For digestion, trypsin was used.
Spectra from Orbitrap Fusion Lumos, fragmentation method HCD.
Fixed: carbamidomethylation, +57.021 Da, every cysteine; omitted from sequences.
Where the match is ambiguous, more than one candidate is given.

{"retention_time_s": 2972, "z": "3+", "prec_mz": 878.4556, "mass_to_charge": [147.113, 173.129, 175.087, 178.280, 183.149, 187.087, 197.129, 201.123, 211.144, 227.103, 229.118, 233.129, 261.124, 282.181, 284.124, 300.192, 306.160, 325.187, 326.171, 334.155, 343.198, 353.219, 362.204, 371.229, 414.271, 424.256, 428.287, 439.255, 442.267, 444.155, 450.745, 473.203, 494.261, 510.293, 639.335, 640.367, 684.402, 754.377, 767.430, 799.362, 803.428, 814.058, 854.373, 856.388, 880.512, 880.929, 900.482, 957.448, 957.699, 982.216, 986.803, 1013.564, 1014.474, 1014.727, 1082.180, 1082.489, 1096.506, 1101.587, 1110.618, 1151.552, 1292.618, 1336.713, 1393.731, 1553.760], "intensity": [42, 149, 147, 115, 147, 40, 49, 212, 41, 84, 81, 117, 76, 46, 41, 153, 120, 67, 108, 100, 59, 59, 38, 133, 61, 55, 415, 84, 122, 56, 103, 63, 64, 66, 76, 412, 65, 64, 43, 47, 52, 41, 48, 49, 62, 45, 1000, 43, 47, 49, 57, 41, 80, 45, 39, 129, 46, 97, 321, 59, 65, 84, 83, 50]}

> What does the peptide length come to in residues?
A total of 25 residues.

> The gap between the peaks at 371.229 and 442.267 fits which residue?
A gap of 71.038 fits alanine (A), residue mass 71.037.

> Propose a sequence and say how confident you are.
#1 SLVAAPVEIAECGPEPIPYPDPALK: 99%

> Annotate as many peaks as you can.
y1 (147.113), a2 (173.129), internal PI-CO (183.149), internal PV (197.129), b2 (201.123), internal PI (211.144), internal PE (227.103), internal VE (229.118), internal PY-CO (233.129), internal PY (261.124), b3-H2O (282.181), internal GPE (284.124), b3 (300.192), internal PVE (326.171), b4-H2O (353.219), b4 (371.229), a5 (414.271), b5-H2O (424.256), y4 (428.287), internal PVEI (439.255), b5 (442.267), internal ECGP (444.155), y8²⁺ (450.745), internal PYPD (473.203), internal PDPAL (494.261), internal PVEIA (510.293), internal PVEIAE (639.335), y6 (640.367), b8 (767.430), y7 (803.428), b9 (880.512), y8 (900.482), y9 (1013.564), y10 (1110.618), y12 (1336.713), y13 (1393.731), y14 (1553.760)

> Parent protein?
Neurobeachin (NBEA, Q8NFP9, Homo sapiens), residues 1749 to 1773; it is shared, with other genes numbering 1.

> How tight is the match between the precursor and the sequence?
The theoretical value, m/z 878.4559, yields a relative error of -0.3 ppm.

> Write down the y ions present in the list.
y1, y4, y6, y7, y8, y9, y10, y12, y13 and y14.